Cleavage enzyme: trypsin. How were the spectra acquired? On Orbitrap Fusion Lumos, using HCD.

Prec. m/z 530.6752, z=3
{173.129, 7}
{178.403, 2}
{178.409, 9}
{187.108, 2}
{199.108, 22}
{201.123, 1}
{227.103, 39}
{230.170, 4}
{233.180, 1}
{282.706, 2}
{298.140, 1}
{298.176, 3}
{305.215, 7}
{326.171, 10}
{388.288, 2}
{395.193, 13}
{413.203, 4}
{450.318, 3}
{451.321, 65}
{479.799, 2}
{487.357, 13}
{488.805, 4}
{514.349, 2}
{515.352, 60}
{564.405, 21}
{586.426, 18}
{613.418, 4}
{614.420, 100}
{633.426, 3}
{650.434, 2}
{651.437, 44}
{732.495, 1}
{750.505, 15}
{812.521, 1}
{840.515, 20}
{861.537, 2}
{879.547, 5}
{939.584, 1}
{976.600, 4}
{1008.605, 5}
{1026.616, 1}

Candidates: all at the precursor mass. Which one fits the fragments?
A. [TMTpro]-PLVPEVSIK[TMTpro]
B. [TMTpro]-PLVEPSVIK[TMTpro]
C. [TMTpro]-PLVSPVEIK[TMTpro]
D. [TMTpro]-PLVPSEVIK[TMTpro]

It is A, [TMTpro]-PLVPEVSIK[TMTpro].

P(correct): 0.99
Peak identities:
mz,ion
173.129,int(SI-CO)
187.108,int(VS)
199.108,int(PE-CO)
201.123,int(SI)
227.103,int(PE)
282.706,y2++
305.215,intact tag
326.171,int(VPE)
413.203,int(PEVS)
451.321,y1
479.799,y6-H2O++
487.357,a2
488.805,y6++
515.352,b2
564.405,y2
586.426,a3
614.420,b3
633.426,y3-H2O
651.437,y3
732.495,y4-H2O
750.505,y4
812.521,a5
840.515,b5
861.537,y5-H2O
879.547,y5
939.584,b6
976.600,y6
1008.605,b7-H2O
1026.616,b7